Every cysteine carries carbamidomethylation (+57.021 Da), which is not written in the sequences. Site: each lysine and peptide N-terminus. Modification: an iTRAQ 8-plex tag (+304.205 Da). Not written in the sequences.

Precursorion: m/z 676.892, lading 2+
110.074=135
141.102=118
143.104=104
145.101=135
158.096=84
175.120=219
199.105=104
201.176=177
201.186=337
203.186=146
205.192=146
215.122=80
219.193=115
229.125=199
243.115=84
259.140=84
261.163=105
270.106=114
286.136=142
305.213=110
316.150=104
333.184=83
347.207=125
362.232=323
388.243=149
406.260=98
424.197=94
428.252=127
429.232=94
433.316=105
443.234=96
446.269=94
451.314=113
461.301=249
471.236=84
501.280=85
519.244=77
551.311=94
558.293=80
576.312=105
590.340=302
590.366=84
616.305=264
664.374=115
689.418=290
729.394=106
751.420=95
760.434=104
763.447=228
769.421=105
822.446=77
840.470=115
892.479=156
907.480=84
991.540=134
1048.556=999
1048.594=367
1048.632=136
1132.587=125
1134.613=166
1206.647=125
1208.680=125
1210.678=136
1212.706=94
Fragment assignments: 175.120 -> y1+ | 259.140 -> y2-NH3+ | 305.213 -> intact tag | 333.184 -> y3+ | 362.232 -> b1+ | 428.252 -> y4-H2O+ | 433.316 -> a2+ | 446.269 -> y4+ | 461.301 -> b2+ | 576.312 -> y5-NH3+ | 590.340 -> b3+ | 664.374 -> y6+ | 689.418 -> b4+ | 760.434 -> b5+ | 763.447 -> y7+ | 892.479 -> y8+ | 991.540 -> y9+
Candidate sequences:
- GVEVAFLGTR, 99%
Modifications: only the fixed ones
Bonds covered: 8 of 9
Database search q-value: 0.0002

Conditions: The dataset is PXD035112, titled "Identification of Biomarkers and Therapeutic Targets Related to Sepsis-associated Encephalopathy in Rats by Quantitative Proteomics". Sample source (organism): Rattus norvegicus. The study looks for brain proteins altered in sepsis-associated encephalopathy in a rat model. Rats got cecal ligation and puncture (CLP) or sham surgery, whole brains were taken 24 h later, and pooled brain lysates from both groups were compared by isobaric-labelled quantitative proteomics. Conditions of this sample: strain: Sprague-Dawley; material: whole brain tissue; time: 24 h after surgery; mixed groups: cecal ligation and puncture sepsis and sham surgery. Protease: trypsin. MS/MS acquired on TripleTOF 5600.